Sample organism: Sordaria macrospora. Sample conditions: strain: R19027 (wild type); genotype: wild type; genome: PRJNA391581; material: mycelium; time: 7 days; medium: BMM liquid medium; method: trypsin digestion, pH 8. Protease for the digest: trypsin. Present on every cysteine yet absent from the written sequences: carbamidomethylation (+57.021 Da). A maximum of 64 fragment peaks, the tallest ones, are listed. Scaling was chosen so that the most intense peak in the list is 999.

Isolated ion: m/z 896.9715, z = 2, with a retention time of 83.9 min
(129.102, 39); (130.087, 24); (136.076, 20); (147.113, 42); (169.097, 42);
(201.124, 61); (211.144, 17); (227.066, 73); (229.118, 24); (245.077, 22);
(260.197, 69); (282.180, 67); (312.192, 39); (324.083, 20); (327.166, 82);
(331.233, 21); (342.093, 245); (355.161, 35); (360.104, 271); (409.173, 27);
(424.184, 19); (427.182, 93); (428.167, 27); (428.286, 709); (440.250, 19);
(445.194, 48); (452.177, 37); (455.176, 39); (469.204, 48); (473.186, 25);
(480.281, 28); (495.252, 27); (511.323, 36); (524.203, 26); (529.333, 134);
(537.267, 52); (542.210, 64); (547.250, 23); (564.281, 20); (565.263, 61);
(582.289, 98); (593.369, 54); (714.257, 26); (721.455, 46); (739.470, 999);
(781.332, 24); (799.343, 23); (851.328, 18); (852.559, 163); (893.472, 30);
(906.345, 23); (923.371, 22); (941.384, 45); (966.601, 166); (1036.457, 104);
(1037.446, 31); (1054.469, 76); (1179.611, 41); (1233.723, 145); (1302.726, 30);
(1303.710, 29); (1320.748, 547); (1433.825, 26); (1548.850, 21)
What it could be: {"EDDISN(-17.03)GLNLPLTPALK": "leaning"}
Measured neutral mass: 1791.928 Da
Peak assignments:
ion	m/z
y1-H2O	129.102
y1-NH3	130.087
y1	147.113
internal PA	169.097
internal IS	201.124
internal LP	211.144
b2-H2O	227.066
internal DI	229.118
b2	245.077
y2	260.197
internal PAL	282.180
internal PLT	312.192
y3	331.233
b3-H2O	342.093
internal ISN(-17.03)G	355.161
b3	360.104
y4	428.286
a4	445.194
b4-H2O	455.176
b4	473.186
internal PLTPA	480.281
y5-H2O	511.323
y5	529.333
b5-H2O	542.210
internal PLTPAL	593.369
b7	714.257
y7-H2O	721.455
y7	739.470
y8	852.559
b9-H2O	923.371
b9	941.384
y9	966.601
b10-H2O	1036.457
b10-NH3	1037.446
b10	1054.469
y12	1233.723
y13	1320.748
y14	1433.825
y15	1548.850